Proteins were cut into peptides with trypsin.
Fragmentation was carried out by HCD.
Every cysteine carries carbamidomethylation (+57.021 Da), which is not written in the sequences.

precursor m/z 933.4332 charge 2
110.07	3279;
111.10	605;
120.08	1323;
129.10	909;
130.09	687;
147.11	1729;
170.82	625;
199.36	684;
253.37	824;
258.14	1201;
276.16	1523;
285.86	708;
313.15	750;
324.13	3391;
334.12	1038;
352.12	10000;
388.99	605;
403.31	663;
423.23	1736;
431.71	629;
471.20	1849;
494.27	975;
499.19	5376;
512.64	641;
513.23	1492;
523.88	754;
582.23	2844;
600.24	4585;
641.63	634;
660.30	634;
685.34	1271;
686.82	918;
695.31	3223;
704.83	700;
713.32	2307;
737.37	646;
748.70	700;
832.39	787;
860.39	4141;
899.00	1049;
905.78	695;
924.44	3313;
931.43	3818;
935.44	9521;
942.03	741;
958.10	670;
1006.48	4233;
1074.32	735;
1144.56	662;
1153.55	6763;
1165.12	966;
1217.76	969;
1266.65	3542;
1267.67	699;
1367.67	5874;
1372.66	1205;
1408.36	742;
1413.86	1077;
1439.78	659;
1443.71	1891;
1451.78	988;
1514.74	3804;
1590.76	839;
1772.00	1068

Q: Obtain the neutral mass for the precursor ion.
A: It comes to 1864.852 Da, via (m/z − 1.00728) × 2.

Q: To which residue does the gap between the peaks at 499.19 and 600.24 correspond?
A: A gap of 101.05 fits threonine (T), residue mass 101.05.

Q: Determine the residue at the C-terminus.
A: K, that is, lysine.

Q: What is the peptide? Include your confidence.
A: [Acetyl]-DGHFTLFAPTNEAFEK
Probability correct: 0.99

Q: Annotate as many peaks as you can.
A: y1 (147.11) | y2 (276.16) | y3 (423.23) | y4 (494.27) | y8 (935.44) | y9 (1006.48) | y10 (1153.55) | y11 (1266.65) | y12 (1367.67) | y13 (1514.74) | b3 (352.12) | b4 (499.19) | b5 (600.24) | b6 (713.32) | b7 (860.39) | b8 (931.43) | b12^2+ (686.82) | y1-H2O (129.10) | y1-NH3 (130.09) | y2-H2O (258.14) | b3-H2O (334.12) | b5-H2O (582.23) | b6-H2O (695.31) | a3 (324.13) | a4 (471.20) | a7 (832.39) | p-H2O^2+ (924.44) | int. PTNEA (513.23) | immonium H (110.07) | immonium F (120.08)

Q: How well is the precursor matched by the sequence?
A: m/z (calc) = 933.4389; error = -6.1 ppm.

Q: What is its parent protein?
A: Periostin (POSTN, Q15063), residues 266 to 281.

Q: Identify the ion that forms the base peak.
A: The peak at m/z 352.12 is b3: the first 3 residues (DGH), charge 1+.